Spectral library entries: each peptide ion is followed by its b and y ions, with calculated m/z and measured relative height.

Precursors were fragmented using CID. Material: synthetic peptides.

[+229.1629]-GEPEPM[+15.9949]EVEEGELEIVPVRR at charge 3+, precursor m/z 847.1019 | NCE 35
<pre>
m=416.234 i=50 <b2>
m=491.314 i=25 <y8^2+>
m=584.346 i=50 <y10^2+>
m=642.330 i=100 <b4>
m=648.867 i=25 <y11^2+>
m=762.923 i=50 <y13^2+>
m=949.488 i=50 <y16^2+>
m=1062.536 i=50 <y18^2+>
m=1183.093 i=25 <b19^2+>
</pre>

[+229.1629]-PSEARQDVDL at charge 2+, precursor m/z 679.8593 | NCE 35
<pre>
m=385.722 i=2 <b5^2+>
m=414.255 i=2 <b2>
m=449.751 i=1 <b6^2+>
m=507.264 i=28 <b7^2+>
m=543.298 i=14 <b3>
m=556.799 i=6 <b8^2+>
m=589.283 i=1 <y5>
m=614.335 i=100 <b4>
m=770.436 i=2 <b5>
m=816.421 i=10 <y7>
m=1032.496 i=1 <y9>
m=1112.590 i=1 <b8>
</pre>

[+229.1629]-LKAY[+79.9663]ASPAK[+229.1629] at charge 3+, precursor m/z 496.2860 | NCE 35
<pre>
m=236.178 i=2 <b2^2+>
m=271.697 i=3 <b3^2+>
m=272.686 i=100 <y3^2+>
m=316.202 i=47 <y4^2+>
m=343.254 i=5 <b1>
m=351.721 i=1 <y5^2+>
m=376.276 i=24 <y1>
m=393.212 i=16 <b4^2+>
m=428.730 i=22 <b5^2+>
m=447.313 i=31 <y2>
m=471.349 i=18 <b2>
m=472.246 i=64 <b6^2+>
m=473.236 i=15 <y6^2+>
m=508.754 i=20 <y7^2+>
m=520.773 i=5 <b7^2+>
m=542.386 i=6 <b3>
m=544.366 i=69 <y3>
m=556.291 i=11 <b8^2+>
m=572.802 i=17 <y8^2+>
m=631.398 i=16 <y4>
m=702.435 i=9 <y5>
m=785.416 i=4 <b4>
m=856.453 i=11 <b5>
m=943.485 i=22 <b6>
m=945.464 i=5 <y6>
</pre>

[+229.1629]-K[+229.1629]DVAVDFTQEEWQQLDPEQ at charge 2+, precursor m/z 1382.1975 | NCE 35
<pre>
m=587.428 i=2 <b1>
m=702.455 i=7 <b2>
m=731.919 i=1 <b9^2+>
m=796.440 i=2 <b10^2+>
m=801.523 i=3 <b3>
m=860.962 i=6 <b11^2+>
m=872.561 i=4 <b4>
m=954.001 i=4 <b12^2+>
m=971.629 i=6 <b5>
m=1018.030 i=7 <b13^2+>
m=1043.479 i=1 <y8>
m=1082.060 i=18 <b14^2+>
m=1086.656 i=17 <b6>
m=1138.602 i=6 <b15^2+>
m=1196.115 i=100 <b16^2+>
m=1233.724 i=3 <b7>
m=1309.163 i=7 <b18^2+>
m=1334.772 i=2 <b8>
m=1462.831 i=3 <b9>
m=1591.873 i=5 <b10>
m=1720.916 i=6 <b11>
m=1906.995 i=4 <b12>
</pre>

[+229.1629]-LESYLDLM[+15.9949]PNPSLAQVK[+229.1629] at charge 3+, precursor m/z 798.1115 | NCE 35
<pre>
m=343.254 i=10 <b1>
m=376.276 i=90 <y1>
m=472.297 i=5 <b2>
m=475.344 i=30 <y2>
m=486.308 i=35 <y7^2+>
m=543.329 i=5 <y8^2+>
m=559.329 i=5 <b3>
m=591.856 i=80 <y9^2+>
m=603.403 i=50 <y3>
m=665.374 i=25 <y10^2+>
m=674.440 i=43 <y4>
m=721.916 i=10 <y11^2+>
m=722.392 i=20 <b4>
m=779.429 i=100 <y12^2+>
m=787.524 i=27 <y5>
m=835.476 i=12 <b5>
m=874.556 i=12 <y6>
m=917.503 i=2 <y14^2+>
m=950.503 i=20 <b6>
m=961.019 i=10 <y15^2+>
m=971.609 i=32 <y7>
m=1025.540 i=10 <y16^2+>
m=1063.587 i=25 <b7>
m=1085.652 i=2 <y8>
m=1182.704 i=27 <y9>
m=1210.623 i=80 <b8>
m=1421.718 i=15 <b10>
m=1442.824 i=10 <y11>
</pre>

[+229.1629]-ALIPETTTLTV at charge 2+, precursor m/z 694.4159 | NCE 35
<pre>
m=219.134 i=23 <y2>
m=332.218 i=8 <y3>
m=527.375 i=100 <b3>
m=534.313 i=8 <y5>
m=753.471 i=8 <b5>
m=854.518 i=8 <b6>
m=861.456 i=77 <y8>
m=955.566 i=23 <b7>
m=1056.614 i=23 <b8>
m=1169.698 i=62 <b9>
</pre>

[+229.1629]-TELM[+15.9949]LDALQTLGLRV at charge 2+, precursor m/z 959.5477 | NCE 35
<pre>
m=460.260 i=14 <b2>
m=573.345 i=14 <b3>
m=658.425 i=14 <y6>
m=720.380 i=29 <b4>
m=786.483 i=14 <y7>
m=901.008 i=57 <b14^2+>
m=948.491 i=29 <b6>
m=970.604 i=100 <y9>
m=1085.631 i=14 <y10>
m=1198.715 i=14 <y11>
</pre>

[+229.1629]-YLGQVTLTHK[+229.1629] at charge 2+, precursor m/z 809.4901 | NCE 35
<pre>
m=376.276 i=86 <y1>
m=393.234 i=70 <b1>
m=414.761 i=2 <y5^2+>
m=506.318 i=50 <b2>
m=513.335 i=65 <y2>
m=556.835 i=5 <y8^2+>
m=563.339 i=27 <b3>
m=613.377 i=16 <y9^2+>
m=614.382 i=81 <y3>
m=621.856 i=4 <b9^2+>
m=691.398 i=78 <b4>
m=727.466 i=35 <y4>
m=790.466 i=77 <b5>
m=828.514 i=83 <y5>
m=891.514 i=45 <b6>
m=927.582 i=46 <y6>
m=1004.598 i=40 <b7>
m=1055.641 i=17 <y7>
m=1105.646 i=51 <b8>
m=1112.662 i=100 <y8>
m=1225.747 i=58 <y9>
m=1242.704 i=28 <b9>
</pre>